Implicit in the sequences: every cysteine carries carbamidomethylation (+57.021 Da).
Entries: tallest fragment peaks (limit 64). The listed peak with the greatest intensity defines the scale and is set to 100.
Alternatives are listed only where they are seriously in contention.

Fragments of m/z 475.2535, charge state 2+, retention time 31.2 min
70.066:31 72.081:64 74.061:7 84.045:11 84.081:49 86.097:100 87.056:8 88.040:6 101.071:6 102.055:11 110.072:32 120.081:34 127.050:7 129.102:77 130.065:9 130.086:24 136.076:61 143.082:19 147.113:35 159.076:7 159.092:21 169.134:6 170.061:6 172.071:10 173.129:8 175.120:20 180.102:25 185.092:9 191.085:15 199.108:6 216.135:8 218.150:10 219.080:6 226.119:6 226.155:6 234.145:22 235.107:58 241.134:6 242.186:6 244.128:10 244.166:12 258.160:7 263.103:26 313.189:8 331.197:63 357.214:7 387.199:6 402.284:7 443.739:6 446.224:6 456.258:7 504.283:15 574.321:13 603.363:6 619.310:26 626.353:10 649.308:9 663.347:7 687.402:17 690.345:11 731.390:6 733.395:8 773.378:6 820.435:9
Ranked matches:
#1 DFLKDPSK, probability 99%
PTMs: none | Chemical formula: C43H68N10O14 | Theoretical neutral mass: 948.4916 Da | Bonds covered: 6 of 7 | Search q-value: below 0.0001 | Protein's organism: Dreissena polymorpha
Identified fragments:
70.066 31 imm. P
72.081 64 none
74.061 7 none
84.045 11 none
84.081 49 imm. K-17
86.097 100 imm. L/I
87.056 8 none
88.040 6 a1
101.071 6 none
102.055 11 none
110.072 32 none
120.081 34 imm. F
127.050 7 none
129.102 77 y1-18
130.065 9 none
130.086 24 y1-17
136.076 61 none
143.082 19 none
147.113 35 y1
159.076 7 none
159.092 21 none
169.134 6 none
170.061 6 none
172.071 10 none
173.129 8 none
175.120 20 none
180.102 25 none
185.092 9 int. PS
191.085 15 none
199.108 6 none
216.135 8 y2-18
218.150 10 none
219.080 6 none
226.119 6 none
226.155 6 none
234.145 22 y2
235.107 58 a2
241.134 6 none
242.186 6 int. LK
244.128 10 b4-17^2
244.166 12 none
258.160 7 none
263.103 26 b2
313.189 8 y3-18
331.197 63 y3
357.214 7 int. LKD
387.199 6 none
402.284 7 none
443.739 6 none
446.224 6 y4
456.258 7 none
504.283 15 b4
574.321 13 y5
603.363 6 none
619.310 26 b5
626.353 10 none
649.308 9 none
663.347 7 none
687.402 17 y6
690.345 11 none
731.390 6 none
733.395 8 none
773.378 6 none
820.435 9 none

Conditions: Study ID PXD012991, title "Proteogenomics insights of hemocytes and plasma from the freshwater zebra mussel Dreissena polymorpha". The sample was sourced from Dreissena polymorpha. Proteolytic enzyme: trypsin. What were the spectra measured on? Q Exactive.